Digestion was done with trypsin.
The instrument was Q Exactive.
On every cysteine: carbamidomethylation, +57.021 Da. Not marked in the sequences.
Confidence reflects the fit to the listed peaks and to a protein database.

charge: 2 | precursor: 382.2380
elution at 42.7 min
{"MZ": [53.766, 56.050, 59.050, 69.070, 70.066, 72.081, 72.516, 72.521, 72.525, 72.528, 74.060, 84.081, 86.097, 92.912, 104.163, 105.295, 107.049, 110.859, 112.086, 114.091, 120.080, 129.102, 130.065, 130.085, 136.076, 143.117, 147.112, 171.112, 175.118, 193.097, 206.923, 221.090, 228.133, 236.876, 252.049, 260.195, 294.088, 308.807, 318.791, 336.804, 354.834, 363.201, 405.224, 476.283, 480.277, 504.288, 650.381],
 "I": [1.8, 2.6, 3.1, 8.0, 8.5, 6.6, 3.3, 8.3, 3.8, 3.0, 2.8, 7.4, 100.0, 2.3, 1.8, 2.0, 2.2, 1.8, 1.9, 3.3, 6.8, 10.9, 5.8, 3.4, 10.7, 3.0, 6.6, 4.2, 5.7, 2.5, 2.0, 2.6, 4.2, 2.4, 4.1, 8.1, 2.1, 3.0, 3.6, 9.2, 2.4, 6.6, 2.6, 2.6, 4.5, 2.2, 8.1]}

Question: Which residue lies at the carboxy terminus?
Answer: That is lysine (K).

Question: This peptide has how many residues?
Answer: 7 residues.

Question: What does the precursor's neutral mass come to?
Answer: With 1.00728 as the proton mass, (m/z − 1.00728) × 2 = 762.461 Da.

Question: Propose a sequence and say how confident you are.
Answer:
- IGLGYLK 0.99

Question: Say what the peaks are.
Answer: 84.08 [immonium K-NH3] | 86.10 [immonium L/I] | 129.10 [y1-H2O] | 130.09 [y1-NH3] | 136.08 [immonium Y] | 143.12 [a2] | 147.11 [y1] | 171.11 [b2] | 193.10 [internal-GY-CO] | 221.09 [internal-GY] | 228.13 [internal-GLG] | 260.20 [y2] | 476.28 [a5] | 480.28 [y4] | 504.29 [b5] | 650.38 [y6]